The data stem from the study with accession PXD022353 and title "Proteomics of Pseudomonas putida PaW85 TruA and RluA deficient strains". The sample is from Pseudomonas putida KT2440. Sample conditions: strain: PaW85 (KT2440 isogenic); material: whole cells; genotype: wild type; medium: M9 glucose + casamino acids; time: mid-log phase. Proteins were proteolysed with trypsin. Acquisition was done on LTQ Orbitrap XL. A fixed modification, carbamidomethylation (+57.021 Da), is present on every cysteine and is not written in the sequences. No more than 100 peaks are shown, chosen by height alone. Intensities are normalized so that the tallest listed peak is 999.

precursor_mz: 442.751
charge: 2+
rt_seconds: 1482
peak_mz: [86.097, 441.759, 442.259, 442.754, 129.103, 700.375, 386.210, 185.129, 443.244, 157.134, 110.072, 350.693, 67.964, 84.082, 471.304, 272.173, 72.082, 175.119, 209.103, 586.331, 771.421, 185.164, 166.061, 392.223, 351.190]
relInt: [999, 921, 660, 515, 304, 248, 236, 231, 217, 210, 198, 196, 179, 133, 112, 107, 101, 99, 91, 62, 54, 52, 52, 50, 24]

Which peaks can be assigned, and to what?
m/z 84.082: Imm-K-NH3
m/z 86.097: Imm-L/I
m/z 157.134: a2
m/z 175.119: y1
m/z 185.129: b2
m/z 272.173: y2
m/z 350.693: y6^2
m/z 386.210: y7^2
m/z 442.754: prec^2
m/z 471.304: y4
m/z 586.331: y5
m/z 700.375: y6

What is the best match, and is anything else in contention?
LANDAKPR
Posterior probability: 0.99

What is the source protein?
Transcriptional regulator, Cro/CI family (PP_4100, Q88FJ5), residues 103 to 110.